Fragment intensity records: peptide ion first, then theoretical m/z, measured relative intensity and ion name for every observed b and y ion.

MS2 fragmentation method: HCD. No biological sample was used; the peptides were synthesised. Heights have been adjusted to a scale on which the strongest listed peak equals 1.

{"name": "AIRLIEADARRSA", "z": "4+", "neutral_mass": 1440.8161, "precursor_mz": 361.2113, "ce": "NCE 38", "mzs": [171.118,177.087,185.128,227.660,245.148,280.667,330.177,333.188,338.180,341.230,373.699,419.906,438.220,454.314,457.600,489.289,494.762,551.304,560.326,567.398,696.440], "intensities": [0.05,0.03,0.03,0.01,0.98,1.00,0.01,0.08,0.14,0.46,0.10,0.02,0.17,0.13,0.02,0.01,0.04,0.03,0.01,0.02,0.02], "assignment": ["b(3)(2+)","y(2)","b(2)","b(4)(2+)","y(4)(2+)","y(5)(2+)","y(9)(3+)","y(3)","y(6)(2+)","b(3)","y(7)(2+)","y(11)(3+)","y(8)(2+)","b(4)","y(12)(3+)","y(4)","y(9)(2+)","y(10)(2+)","y(5)","b(5)","b(6)"]}

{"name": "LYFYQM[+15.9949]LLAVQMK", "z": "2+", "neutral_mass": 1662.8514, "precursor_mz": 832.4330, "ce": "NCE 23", "mzs": [147.113,277.155,278.153,406.212,424.223,505.280,539.293,576.317,620.825,689.401,694.359,715.345,775.891,802.486,862.380,949.521,975.464,1077.579,1088.548,1159.586,1240.643,1258.654,1386.713,1387.711], "intensities": [0.23,0.91,0.47,1.00,0.48,0.43,0.16,0.83,0.22,0.47,0.88,0.16,0.13,0.35,0.15,0.44,0.29,0.62,0.27,0.33,0.56,0.29,0.12,0.38], "assignment": ["y(1)","b(2)","y(2)","y(3)","b(3)","y(4)","y(9)(2+)","y(5)","y(10)(2+)","y(6)","y(11)(2+)","b(5)","y(12)(2+)","y(7)","b(6)","y(8)","b(7)","y(9)","b(8)","b(9)","y(10)","b(10)","b(11)","y(11)"]}

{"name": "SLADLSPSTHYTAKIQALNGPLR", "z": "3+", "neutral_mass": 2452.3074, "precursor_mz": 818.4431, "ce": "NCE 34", "mzs": [175.119,201.123,272.160,385.256,387.187,442.277,500.271,556.320,587.304,669.404,722.917,740.441,791.447,841.970,868.500,885.487,934.013,977.529,981.584,1034.071,1091.584,1109.679,1127.103,1180.716,1281.764,1444.827,1581.886], "intensities": [0.42,1.00,0.21,0.05,0.47,0.23,0.08,0.21,0.04,0.16,0.06,0.26,0.26,0.12,0.47,0.11,0.85,0.53,0.41,0.19,0.22,0.25,0.37,0.25,0.55,0.29,0.06], "assignment": ["y(1)","b(2)","b(3)","y(3)","b(4)","y(4)","b(5)","y(5)","b(6)","y(6)","y(13)(2+)","y(7)","y(14)(2+)","y(15)(2+)","y(8)","y(16)(2+)","y(17)(2+)","y(18)(2+)","y(9)","y(19)(2+)","y(20)(2+)","y(10)","y(21)(2+)","y(11)","y(12)","y(13)","y(14)"]}

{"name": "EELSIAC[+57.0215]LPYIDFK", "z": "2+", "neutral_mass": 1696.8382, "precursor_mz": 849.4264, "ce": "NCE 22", "mzs": [147.113,259.092,294.181,372.177,409.208,459.209,522.292,572.293,643.330,720.384,782.408,895.492,916.444,1055.523,1126.560,1239.644,1326.676], "intensities": [0.06,0.28,0.18,0.16,0.40,0.08,0.06,0.17,0.10,0.17,0.75,0.25,0.08,0.53,1.00,0.22,0.26], "assignment": ["y(1)","b(2)","y(2)","b(3)","y(3)","b(4)","y(4)","b(5)","b(6)","y(12)(2+)","y(6)","y(7)","b(8)","y(8)","y(9)","y(10)","y(11)"]}

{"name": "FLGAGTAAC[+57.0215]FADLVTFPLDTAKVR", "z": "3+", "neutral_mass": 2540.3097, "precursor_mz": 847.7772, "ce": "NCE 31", "mzs": [175.119,261.160,287.687,318.181,389.218,450.269,523.803,547.287,574.367,689.394,773.435,802.478,846.970,899.531,926.985,962.503,998.022,1046.599,1077.057,1112.575,1141.086,1147.647,1182.525,1246.715,1295.609,1359.799,1474.826,1545.864], "intensities": [0.07,0.30,0.04,0.30,0.07,0.35,0.11,0.06,0.10,0.12,0.07,0.07,0.06,1.00,0.06,0.12,0.13,0.26,0.16,0.05,0.32,0.53,0.13,0.17,0.05,0.07,0.10,0.05], "assignment": ["y(1)","b(2)","y(5)(2+)","b(3)","b(4)","y(8)(2+)","y(9)(2+)","b(6)","y(5)","y(6)","y(14)(2+)","y(7)","y(15)(2+)","y(8)","y(16)(2+)","y(17)(2+)","y(18)(2+)","y(9)","y(20)(2+)","y(21)(2+)","y(22)(2+)","y(10)","b(12)","y(11)","b(13)","y(12)","y(13)","y(14)"]}